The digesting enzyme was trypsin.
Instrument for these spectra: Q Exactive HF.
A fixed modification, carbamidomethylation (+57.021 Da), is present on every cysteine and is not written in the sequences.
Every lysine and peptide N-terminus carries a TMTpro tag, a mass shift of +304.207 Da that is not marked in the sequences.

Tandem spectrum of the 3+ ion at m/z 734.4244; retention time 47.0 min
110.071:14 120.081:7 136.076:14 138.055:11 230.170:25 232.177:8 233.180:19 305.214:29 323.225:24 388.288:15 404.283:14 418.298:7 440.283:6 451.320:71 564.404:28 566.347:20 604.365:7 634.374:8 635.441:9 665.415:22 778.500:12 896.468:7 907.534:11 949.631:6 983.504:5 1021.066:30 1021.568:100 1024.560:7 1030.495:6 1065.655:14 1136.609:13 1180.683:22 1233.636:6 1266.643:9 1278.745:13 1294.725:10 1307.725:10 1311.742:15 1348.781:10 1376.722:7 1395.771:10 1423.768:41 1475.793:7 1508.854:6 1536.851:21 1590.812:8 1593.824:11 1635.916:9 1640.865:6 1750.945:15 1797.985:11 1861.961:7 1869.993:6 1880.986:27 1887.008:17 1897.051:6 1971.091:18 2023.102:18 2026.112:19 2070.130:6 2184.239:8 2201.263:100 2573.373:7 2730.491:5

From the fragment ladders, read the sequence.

At charge 3+, a precursor m/z of 734.4244 gives a neutral mass of 2200.251 Da.

Reading the y ions from the C-terminus, with water plus a proton (19.018) as the start:
y1 451.320: +432.302 = K(+304.21)
y2 566.347: +115.027 = D
y3 665.415: +99.068 = V
y4 778.500: +113.085 = L/I
y5 907.534: +129.034 = E
y7 1136.609: +229.075 = a gap that fits D + N (order open)
y? 1797.985: +661.376 = residues not identified by this step
Gap between the last y ion and the whole peptide (MH+): 403.27 = V with the terminal +304.21

The b ladder begins at 1.007 (a proton) and is read from the N-terminus:
b1 404.283: +403.276 = V with the terminal +304.21
b? 1065.655: +661.372 = residues not identified by this step
b? 1180.683: +115.028 = a mass that would fit D
b? 1294.725: +114.042 = N
b? 1423.768: +129.043 = E
b? 1536.851: +113.083 = L/I
b? 1635.916: +99.065 = V
b? 1750.945: +115.029 = D
Last b ion to whole peptide (MH+, less water): 432.30 = K(+304.21)

What the steps support is V{661.372}{115.028}NELVDK; they leave the rest open. L stands for leucine or isoleucine, which have the same mass.

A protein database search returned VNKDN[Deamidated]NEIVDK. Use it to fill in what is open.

Gap 661.372 -> NK[TMTpro]D (661.372)
Gap 115.028 -> N[Deamidated] (115.027)
Its calculated mass is 2200.252 Da, and the precursor gives 2200.251.

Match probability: 95%
Lower-ranked matches: VNKDNN[Deamidated]EIVDK - 5%
Assigned peaks for the first candidate:
* 305.214 = tag ion
* 404.283 = b1+
* 451.320 = y1+
* 566.347 = y2+
* 665.415 = y3+
* 778.500 = y4+
* 907.534 = y5+
* 1065.655 = b4+
* 1136.609 = y7+
* 1180.683 = b5+
* 1233.636 = y8-H2O+
* 1294.725 = b6+
* 1395.771 = a7+
* 1423.768 = b7+
* 1508.854 = a8+
* 1536.851 = b8+
* 1635.916 = b9+
* 1750.945 = b10+
* 1797.985 = y10+
* 2201.263 = precursor+